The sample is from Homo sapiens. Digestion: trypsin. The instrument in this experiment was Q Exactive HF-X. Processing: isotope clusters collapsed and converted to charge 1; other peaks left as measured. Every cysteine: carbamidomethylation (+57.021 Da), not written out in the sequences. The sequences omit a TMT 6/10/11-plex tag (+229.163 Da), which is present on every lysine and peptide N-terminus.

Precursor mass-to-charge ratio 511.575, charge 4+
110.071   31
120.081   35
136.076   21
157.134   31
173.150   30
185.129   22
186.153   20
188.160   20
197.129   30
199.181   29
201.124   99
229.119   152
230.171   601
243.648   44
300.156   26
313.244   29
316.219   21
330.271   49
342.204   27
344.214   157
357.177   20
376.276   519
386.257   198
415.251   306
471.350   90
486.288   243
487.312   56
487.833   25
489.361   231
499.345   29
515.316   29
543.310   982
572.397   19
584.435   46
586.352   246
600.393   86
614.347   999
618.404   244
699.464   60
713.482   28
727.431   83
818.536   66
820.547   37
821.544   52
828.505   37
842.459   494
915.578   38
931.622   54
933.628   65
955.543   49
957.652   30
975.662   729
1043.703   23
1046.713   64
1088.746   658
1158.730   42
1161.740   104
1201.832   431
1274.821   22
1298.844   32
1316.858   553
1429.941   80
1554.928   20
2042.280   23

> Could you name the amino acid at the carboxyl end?
It is lysine (K).

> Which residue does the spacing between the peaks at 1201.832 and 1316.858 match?
Observed difference: 115.026. Matching residue: aspartate (D). Residue mass: 115.027.

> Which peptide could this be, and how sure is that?
NAAGALDLLKELK (prob. 0.99)

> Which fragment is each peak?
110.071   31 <n/a>
120.081   35 <n/a>
136.076   21 <n/a>
157.134   31 <internal-AL-28>
173.150   30 <n/a>
185.129   22 <internal-AL>
186.153   20 <n/a>
188.160   20 <n/a>
197.129   30 <n/a>
199.181   29 <n/a>
201.124   99 <internal-LD-28>
229.119   152 <internal-LD>
230.171   601 <whole tag>
243.648   44 <n/a>
300.156   26 <internal-ALD>
313.244   29 <n/a>
316.219   21 <a1>
330.271   49 <n/a>
342.204   27 <internal-LDL>
344.214   157 <b1>
357.177   20 <internal-GALD>
376.276   519 <y1>
386.257   198 <n/a>
415.251   306 <b2>
471.350   90 <y2-18>
486.288   243 <b3>
487.312   56 <internal-KE>
487.833   25 <n/a>
489.361   231 <y2>
499.345   29 <n/a>
515.316   29 <a4>
543.310   982 <b4>
572.397   19 <n/a>
584.435   46 <internal-LLK>
586.352   246 <a5>
600.393   86 <y3-18>
614.347   999 <b5>
618.404   244 <y3>
699.464   60 <internal-DLLK>
713.482   28 <internal-LLKE>
727.431   83 <b6>
818.536   66 <n/a>
820.547   37 <n/a>
821.544   52 <n/a>
828.505   37 <n/a>
842.459   494 <b7>
915.578   38 <n/a>
931.622   54 <n/a>
933.628   65 <n/a>
955.543   49 <b8>
957.652   30 <y4-18>
975.662   729 <y4>
1043.703   23 <n/a>
1046.713   64 <n/a>
1088.746   658 <y5>
1158.730   42 <n/a>
1161.740   104 <n/a>
1201.832   431 <y6>
1274.821   22 <n/a>
1298.844   32 <y7-18>
1316.858   553 <y7>
1429.941   80 <y8>
1554.928   20 <b11>
2042.280   23 <n/a>